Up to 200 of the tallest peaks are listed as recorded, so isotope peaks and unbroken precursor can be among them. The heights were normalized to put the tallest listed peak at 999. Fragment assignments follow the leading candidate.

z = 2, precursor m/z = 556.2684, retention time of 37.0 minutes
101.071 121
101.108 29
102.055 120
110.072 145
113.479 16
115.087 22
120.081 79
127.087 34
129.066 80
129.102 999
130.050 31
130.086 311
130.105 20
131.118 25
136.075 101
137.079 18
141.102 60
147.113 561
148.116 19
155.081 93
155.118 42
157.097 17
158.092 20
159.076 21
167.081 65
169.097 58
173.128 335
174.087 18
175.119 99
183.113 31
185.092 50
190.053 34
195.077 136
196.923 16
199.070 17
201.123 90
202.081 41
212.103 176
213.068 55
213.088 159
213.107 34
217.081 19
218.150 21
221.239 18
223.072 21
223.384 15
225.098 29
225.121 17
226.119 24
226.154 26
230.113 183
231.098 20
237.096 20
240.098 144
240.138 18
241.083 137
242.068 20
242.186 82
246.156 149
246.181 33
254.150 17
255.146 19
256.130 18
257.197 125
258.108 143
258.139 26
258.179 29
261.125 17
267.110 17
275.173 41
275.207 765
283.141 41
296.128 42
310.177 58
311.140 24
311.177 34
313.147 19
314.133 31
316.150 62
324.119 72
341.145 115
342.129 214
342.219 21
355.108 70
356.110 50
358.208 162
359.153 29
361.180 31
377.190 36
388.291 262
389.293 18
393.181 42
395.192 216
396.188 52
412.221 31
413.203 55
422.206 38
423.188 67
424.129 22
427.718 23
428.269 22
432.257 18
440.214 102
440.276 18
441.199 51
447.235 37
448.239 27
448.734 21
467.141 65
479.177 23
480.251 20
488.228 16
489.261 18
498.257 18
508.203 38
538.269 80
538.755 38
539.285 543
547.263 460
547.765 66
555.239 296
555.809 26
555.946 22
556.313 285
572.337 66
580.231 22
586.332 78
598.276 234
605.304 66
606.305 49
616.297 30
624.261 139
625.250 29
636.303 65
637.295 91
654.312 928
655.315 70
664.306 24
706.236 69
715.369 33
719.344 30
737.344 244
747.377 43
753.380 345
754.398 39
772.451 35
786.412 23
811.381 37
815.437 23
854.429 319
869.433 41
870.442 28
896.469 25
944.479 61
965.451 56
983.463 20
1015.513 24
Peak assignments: 147.113 y1 | 275.207 y2 | 388.291 y3 | 539.285 y4 | 654.312 y5 | 753.380 y6 | 377.190 y6^2+ | 854.429 y7 | 427.718 y7^2+ | 983.463 y8 | 258.108 b2 | 359.153 b3 | 129.102 y1-H2O | 130.086 y1-NH3 | 257.197 y2-H2O | 258.179 y2-NH3 | 636.303 y5-H2O | 965.451 y8-H2O | 240.098 b2-H2O | 241.083 b2-NH3 | 341.145 b3-H2O | 342.129 b3-NH3 | 440.214 b4-H2O | 441.199 b4-NH3 | 706.236 b6-H2O | 101.071 a1 | 230.113 a2 | 547.263 precursor-H2O^2+ | 173.128 int. TV-CO | 183.113 int. TV-H2O | 201.123 int. TV | 213.088 int. ET-H2O | 231.098 int. ET | 242.186 int. LK | 316.150 int. TVD | 393.181 int. C(+47.98)LK | 467.141 int. TVDC(+47.98) | 479.177 int. VDC(+47.98)L | 508.203 int. DC(+47.98)LK | 101.108 imm(K) | 102.055 imm(E) | 130.105 y1-H2O M+1 | 148.116 y1 M+1 | 389.293 y3 M+1 | 547.765 precursor-H2O^2+ M+1 | 655.315 y5 M+1
Best hit: QETVDC(+47.98)LKK
Confidence in the match: 90%
Modified residues: trioxidation on C6
Error: -0.4 ppm
Intensity explained: 59%
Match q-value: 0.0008

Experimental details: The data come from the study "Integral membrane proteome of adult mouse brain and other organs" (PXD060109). Taxon: Mus musculus. The sample: genotype: wild type; material: forebrain; extract: integral membrane fraction (carbonate-extracted); time: adult. Protein digestion was performed with trypsin.